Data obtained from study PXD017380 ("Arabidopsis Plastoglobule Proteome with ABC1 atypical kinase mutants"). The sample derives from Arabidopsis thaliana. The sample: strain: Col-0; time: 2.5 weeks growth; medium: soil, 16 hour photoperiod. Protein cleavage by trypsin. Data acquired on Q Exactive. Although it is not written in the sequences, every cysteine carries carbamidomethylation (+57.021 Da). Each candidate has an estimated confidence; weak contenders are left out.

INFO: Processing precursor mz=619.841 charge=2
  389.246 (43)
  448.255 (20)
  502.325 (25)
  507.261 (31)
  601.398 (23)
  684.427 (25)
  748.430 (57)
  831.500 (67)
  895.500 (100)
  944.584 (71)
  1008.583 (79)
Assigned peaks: y3 (389.246); y4 (502.325); y5 (601.398); y6 (748.430); y7 (895.500); y7(2+) (448.255); y8 (1008.583); y7-CH4SO (831.500); y8-CH4SO (944.584)
Top candidate: TELFM[Oxidation]VLIEK
Match confidence: almost certain
PTMs: oxidation on M5; Monoisotopic mass: 1237.6628 Da; Intensity explained: 90%; Order not shown by the fragments: T1-E2, I8-K10